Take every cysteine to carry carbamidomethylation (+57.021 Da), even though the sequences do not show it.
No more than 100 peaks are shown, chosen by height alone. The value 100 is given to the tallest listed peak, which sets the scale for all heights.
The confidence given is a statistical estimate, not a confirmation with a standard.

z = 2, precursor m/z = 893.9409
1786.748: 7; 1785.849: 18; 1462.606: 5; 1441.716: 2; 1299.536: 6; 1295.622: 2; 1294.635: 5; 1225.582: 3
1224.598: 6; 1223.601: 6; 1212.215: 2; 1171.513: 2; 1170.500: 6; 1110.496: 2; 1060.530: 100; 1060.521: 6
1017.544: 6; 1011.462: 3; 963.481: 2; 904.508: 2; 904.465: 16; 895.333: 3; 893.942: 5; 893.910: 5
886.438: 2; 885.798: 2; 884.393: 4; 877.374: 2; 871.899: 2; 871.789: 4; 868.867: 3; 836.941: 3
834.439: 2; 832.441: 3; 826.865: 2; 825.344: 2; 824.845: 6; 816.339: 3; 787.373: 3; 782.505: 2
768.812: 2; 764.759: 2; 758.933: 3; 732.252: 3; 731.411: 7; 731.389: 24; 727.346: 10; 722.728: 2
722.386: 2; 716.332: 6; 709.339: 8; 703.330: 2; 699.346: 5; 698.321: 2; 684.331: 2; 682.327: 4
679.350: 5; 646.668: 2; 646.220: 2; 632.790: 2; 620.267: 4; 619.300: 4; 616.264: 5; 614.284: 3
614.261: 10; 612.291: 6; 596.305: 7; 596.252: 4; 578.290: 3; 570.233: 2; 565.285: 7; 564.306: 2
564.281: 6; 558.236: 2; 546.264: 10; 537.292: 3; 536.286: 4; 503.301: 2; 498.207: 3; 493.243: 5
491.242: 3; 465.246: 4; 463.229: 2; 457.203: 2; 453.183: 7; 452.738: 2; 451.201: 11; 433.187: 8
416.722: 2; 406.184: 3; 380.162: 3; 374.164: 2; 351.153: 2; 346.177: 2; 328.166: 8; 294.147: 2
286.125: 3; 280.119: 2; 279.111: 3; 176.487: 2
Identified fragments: {"731.389": "y7", "832.441": "y8 +T", "416.722": "y8²⁺", "963.481": "y9 +M", "1060.530": "y10 +P", "1223.601": "y11 +Y", "612.291": "y11²⁺", "1294.635": "y12 +A", "1441.716": "y13 +F", "346.177": "b3 +ITM", "493.243": "b4 +F", "564.281": "b5 +A", "727.346": "b6 +Y", "328.166": "b3-H2O", "546.264": "b5-H2O", "709.339": "b6-H2O", "536.286": "a5", "699.346": "a6", "893.942": "precursor²⁺", "380.162": "internal TMF", "451.201": "internal TMFA", "537.292": "a5 isotope", "1224.598": "y11 isotope"}
Assignment: ITMFAYPMTPTDASIK
Confidence in the match: 0.90
PTMs: none
Elemental formula: C81H127N17O24S2
Explained intensity: 45%
Protein: Aggrecan core protein (acana, A0A6P6PU88)
Location: 106-121

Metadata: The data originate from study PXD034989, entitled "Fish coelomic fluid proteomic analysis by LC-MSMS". Peptides were generated by digestion with trypsin. Spectra were acquired on timsTOF Pro.